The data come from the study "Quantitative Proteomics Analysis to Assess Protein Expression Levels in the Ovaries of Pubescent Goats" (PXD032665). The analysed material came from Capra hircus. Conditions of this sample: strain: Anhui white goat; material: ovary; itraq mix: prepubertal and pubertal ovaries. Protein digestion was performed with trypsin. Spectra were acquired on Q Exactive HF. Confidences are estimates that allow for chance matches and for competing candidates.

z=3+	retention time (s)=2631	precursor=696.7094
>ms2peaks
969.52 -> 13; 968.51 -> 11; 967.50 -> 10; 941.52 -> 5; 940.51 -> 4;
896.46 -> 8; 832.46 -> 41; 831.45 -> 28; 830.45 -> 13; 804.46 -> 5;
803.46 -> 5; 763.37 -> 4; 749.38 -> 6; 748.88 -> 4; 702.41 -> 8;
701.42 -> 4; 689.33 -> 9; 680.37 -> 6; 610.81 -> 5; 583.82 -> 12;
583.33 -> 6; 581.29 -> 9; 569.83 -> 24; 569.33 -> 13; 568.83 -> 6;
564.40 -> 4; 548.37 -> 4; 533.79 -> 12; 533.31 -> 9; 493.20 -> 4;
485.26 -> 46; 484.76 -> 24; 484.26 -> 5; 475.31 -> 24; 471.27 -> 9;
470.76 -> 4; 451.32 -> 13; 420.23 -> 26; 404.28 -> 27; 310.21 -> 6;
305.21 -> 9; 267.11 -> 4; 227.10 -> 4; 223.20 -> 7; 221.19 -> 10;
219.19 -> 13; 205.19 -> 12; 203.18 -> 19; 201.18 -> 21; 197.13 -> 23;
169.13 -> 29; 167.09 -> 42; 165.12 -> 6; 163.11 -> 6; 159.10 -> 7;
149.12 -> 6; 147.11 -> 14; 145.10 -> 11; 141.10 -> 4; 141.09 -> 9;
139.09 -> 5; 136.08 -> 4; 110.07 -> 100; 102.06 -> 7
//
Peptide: [iTRAQ8plex]-DLFSEAH[Carbamidomethyl]SEFLK[iTRAQ8plex]
ID confidence: uncertain, 60%
Lower-ranked matches: [iTRAQ8plex]-DLFSEAHSE[Carbamidomethyl]FLK[iTRAQ8plex] (outside chance, 15%); none of these (outside chance, 25%)
Localization is not certain.
Observed mass: 2087.106 Da
Fragment annotation (best match): 110.07 H immonium, 420.23 b1, 969.52 b6+2i, 451.32 y1, 968.51 b6+i, 967.50 b6, 533.31 b2, 305.21 tag ion, 581.29 b7(2+), 689.33 b9(2+), 896.46 b5, 102.06 E immonium, 564.40 y2